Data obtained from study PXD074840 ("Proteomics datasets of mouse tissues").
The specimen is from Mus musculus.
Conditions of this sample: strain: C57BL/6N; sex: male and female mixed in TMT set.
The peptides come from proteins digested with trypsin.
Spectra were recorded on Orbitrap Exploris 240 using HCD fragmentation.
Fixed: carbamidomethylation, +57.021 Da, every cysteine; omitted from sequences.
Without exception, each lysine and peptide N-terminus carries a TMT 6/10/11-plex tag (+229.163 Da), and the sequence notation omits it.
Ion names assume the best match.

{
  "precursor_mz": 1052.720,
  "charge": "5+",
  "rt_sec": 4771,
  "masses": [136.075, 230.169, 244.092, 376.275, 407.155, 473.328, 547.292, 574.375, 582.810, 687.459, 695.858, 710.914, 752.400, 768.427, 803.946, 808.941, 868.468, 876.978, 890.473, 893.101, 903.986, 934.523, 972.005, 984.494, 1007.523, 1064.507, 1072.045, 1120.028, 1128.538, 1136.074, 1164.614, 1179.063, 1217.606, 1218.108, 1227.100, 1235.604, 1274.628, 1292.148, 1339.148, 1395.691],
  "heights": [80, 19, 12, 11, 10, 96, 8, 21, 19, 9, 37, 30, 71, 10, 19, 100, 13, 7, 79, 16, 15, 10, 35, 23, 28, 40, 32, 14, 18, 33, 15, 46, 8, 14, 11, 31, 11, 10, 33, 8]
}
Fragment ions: imm. Y at 136.075, intact tag at 230.169, internal NE at 244.092, y1 at 376.275, internal YNE at 407.155, y2 at 473.328, b6++ at 547.292, y3 at 574.375, b7++ at 582.810, y4 at 687.459, b9++ at 695.858, y8++ at 710.914, b10++ at 752.400, y9++ at 768.427, y10++ at 803.946, b11++ at 808.941, y11++ at 868.468, b12++ at 890.473, b19+++ at 893.101, y12++ at 903.986, y6 at 934.523, b13++ at 972.005, b14++ at 1007.523, b15++ at 1072.045, y15-NH3++ at 1120.028, y15++ at 1128.538, b16++ at 1136.074, b7 at 1164.614, y16++ at 1179.063, b17++ at 1217.606, b17++ isotope at 1218.108, y17-NH3++ at 1227.100, y17++ at 1235.604, b18++ at 1274.628, y18++ at 1292.148, b19++ at 1339.148, b20++ at 1395.691
Candidate peptides: {"RHPYFYAPELLYYAEQYNEILTQ(+0.98)CCAEADKESCLTPK": "90%"}
Modified residues: deamidation on Q23
Elemental formula: C228[13C]12H359N52[15N]3O71S3
Theoretical neutral mass: 5258.5648 Da
Share of listed intensity explained: 94%
Organism: Mus musculus
Neutral mass: 5258.564 Da
Residues whose order the peaks leave open: R1-Y6, P8-E9, Q23-C25, K30-E31, S32-C33